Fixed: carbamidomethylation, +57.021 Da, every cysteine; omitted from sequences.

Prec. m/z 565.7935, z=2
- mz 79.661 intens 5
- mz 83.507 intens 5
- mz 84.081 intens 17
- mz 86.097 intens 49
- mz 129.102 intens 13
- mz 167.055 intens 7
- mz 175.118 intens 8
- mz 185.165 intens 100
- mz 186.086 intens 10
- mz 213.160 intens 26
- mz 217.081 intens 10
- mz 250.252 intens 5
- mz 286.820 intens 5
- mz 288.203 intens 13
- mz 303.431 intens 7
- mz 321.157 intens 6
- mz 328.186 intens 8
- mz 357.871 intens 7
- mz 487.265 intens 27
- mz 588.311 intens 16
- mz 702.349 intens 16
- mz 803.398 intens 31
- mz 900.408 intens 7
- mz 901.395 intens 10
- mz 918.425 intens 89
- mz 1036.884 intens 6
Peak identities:
86.10	imm. L/I
175.12	y1
185.17	a2
213.16	b2
217.08	int. DT
328.19	b3
487.27	y4
588.31	y5
702.35	y6
803.40	y7
900.41	y8-H2O
901.40	y8-NH3
918.43	y8
Putative IDs:
1. VIDTNTPNTR (0.99)
Elemental formula: C46H79N15O18
Theoretical neutral mass: 1129.5728 Da
Error: -0.3 ppm
Matched intensity: 79%
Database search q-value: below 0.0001
Protein match: Uncharacterized protein (BATR1942_18080, A0ABM5M356)
Protein's organism: Bacillus atrophaeus
Observed mass: 1129.572 Da

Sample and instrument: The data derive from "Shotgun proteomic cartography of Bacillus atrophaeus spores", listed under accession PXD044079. The sample was taken from Bacillus atrophaeus ATCC 9372. Spore proteins briefly migrated on SDS-PAGE, excised as a single band, trypsin digested, and analysed by LC-MS/MS on a Q Exactive HF. Sample details: strain: ATCC 9372; material: spores; extract: SDS-PAGE single band, trypsin digest. The digestion used trypsin. MS instrument: Q Exactive HF.